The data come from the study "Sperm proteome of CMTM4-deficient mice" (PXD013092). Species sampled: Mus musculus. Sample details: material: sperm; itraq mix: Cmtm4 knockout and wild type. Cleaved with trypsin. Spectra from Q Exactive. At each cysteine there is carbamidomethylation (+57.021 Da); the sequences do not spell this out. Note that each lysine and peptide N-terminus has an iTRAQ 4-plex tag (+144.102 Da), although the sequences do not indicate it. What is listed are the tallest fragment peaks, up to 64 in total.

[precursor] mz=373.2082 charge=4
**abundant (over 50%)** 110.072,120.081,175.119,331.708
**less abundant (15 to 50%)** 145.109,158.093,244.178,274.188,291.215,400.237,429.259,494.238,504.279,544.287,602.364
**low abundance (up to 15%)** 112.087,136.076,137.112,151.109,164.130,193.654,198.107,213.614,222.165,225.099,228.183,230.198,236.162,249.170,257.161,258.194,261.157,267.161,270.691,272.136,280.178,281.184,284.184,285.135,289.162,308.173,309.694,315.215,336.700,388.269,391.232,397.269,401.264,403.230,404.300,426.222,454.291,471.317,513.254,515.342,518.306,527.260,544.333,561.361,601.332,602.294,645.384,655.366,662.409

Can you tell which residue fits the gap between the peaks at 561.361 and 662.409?
The observed gap, 101.048, agrees with the residue mass of threonine (T), 101.048.

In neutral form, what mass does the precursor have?
A neutral mass of 1488.804 Da follows from (m/z − 1.00728) × 4.

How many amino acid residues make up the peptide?
The peptide is 10 residues long.

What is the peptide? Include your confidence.
LGNDFHTNKR
Estimated confidence: 98%

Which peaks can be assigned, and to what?
175.119 y1 | 561.361 y3 | 281.184 y3 2+ | 662.409 y4 | 331.708 y4 2+ | 400.237 y5 2+ | 267.161 y5 3+ | 258.194 b1 | 315.215 b2 | 429.259 b3 | 544.287 b4 | 158.093 y1-NH3 | 544.333 y3-NH3 | 645.384 y4-NH3 | 391.232 y5-H2O 2+ | 527.260 b4-NH3 | 513.254 b8-H2O 2+ | 230.198 a1 | 401.264 a3 | 285.135 int(FH) | 110.072 imm H | 112.087 imm R-NH3 | 120.081 imm F | 145.109 whole tag

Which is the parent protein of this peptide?
Small ribosomal subunit protein eS17 (Rps17, P63276), residues 24 to 33.

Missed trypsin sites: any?
n = 1; after K9.

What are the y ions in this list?
y1, y3, y4 and y5.